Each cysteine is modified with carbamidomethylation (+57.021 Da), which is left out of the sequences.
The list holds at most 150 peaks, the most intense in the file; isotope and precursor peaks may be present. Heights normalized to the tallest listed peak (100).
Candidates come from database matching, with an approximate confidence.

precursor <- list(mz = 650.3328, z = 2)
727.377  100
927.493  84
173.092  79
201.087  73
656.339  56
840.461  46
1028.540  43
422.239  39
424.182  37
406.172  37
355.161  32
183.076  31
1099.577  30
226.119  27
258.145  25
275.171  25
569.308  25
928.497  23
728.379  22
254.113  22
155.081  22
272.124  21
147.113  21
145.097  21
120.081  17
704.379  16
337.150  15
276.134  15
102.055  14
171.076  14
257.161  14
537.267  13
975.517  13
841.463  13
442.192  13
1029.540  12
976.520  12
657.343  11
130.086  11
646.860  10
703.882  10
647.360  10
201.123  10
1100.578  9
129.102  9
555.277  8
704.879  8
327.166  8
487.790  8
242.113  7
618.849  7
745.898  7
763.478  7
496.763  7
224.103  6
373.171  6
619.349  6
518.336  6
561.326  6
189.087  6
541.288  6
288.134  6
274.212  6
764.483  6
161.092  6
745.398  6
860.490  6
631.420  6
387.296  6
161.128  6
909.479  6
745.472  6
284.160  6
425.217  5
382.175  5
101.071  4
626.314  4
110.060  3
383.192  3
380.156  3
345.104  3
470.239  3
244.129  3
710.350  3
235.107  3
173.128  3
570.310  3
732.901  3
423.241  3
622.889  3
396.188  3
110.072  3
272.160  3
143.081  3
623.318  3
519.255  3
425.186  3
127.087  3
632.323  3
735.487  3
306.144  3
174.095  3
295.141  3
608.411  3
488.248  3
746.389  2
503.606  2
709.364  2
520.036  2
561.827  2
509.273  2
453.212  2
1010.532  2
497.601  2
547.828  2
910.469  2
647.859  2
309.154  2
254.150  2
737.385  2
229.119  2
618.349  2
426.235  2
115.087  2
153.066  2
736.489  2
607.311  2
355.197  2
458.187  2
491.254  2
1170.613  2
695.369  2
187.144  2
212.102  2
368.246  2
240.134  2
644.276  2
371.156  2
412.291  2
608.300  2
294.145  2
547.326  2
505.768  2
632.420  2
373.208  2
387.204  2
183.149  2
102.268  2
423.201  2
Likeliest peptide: EAATSLASFFQK (prob. 0.99)
PTMs: none | Formula: C59H90N14O19 | Calculated monoisotopic mass: 1298.6507 Da | Error: +0.3 ppm | Intensity explained: 68% | Backbone bonds with an ion: 11 of 11 | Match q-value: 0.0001 | Protein match: DNA polymerase eta (Polh, Q9JJN0) | Residues: 474-485
Fragment ions: 101.071 imm Q, 102.055 a1, 115.087 internal-AA-CO, 120.081 imm F, 129.102 y1-H2O, 130.086 y1-NH3, 143.081 internal-AA, 147.113 y1, 161.092 internal-TS-CO, 171.076 internal-TS-H2O, 173.092 a2, 173.128 internal-SL-CO, 174.095 a2 M+1, 183.076 b2-H2O, 189.087 internal-TS, 201.087 b2, 201.123 internal-SL, 235.107 internal-SF, 244.129 a3, 254.113 b3-H2O, 254.150 internal-SLA-H2O, 257.161 y2-H2O, 258.145 y2-NH3, 272.124 b3, 272.160 internal-SLA, 275.171 y2, 276.134 internal-FQ, 288.134 internal-ASF-H2O, 295.141 internal-FF, 306.144 internal-ASF, 355.161 b4-H2O, 373.171 b4, 373.208 internal-ATSL, 382.175 internal-SFF, 422.239 y3, 423.201 internal-FFQ, 423.241 y3 M+1, 442.192 b5-H2O, 453.212 internal-ASFF, 505.768 y9-H2O++, 541.288 y10-H2O++, 555.277 b6-H2O, 569.308 y4, 570.310 y4 M+1, 626.314 b7-H2O, 656.339 y5, 657.343 y5 M+1, 709.364 y6-H2O, 710.350 y6-NH3, 727.377 y6, 728.379 y6 M+1, 840.461 y7, 841.463 y7 M+1, 909.479 y8-H2O, 910.469 y8-NH3, 927.493 y8, 928.497 y8 M+1, 1010.532 y9-H2O, 1028.540 y9, 1029.540 y9 M+1, 1099.577 y10, 1100.578 y10 M+1, 1170.613 y11

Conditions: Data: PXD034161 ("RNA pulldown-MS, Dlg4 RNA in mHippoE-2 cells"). The sample originates from Mus musculus. The study seeks RNA-binding proteins that prefer m6A-modified RNA, using a biotinylated RNA bait from a known m6A site in the Dlg4 (PSD-95) mRNA 3'-UTR. Lysates of a mouse hippocampal cell line were pulled down with m6A-RNA, unmodified A-RNA or no RNA, and the eluates were compared by proteomics. Experimental condition: strain: mHippoE-2; material: hippocampal cell line lysate; extract: RNA pulldown, streptavidin-agarose, biotin elution. Cleaved with trypsin. Instrument for these spectra: Q Exactive HF.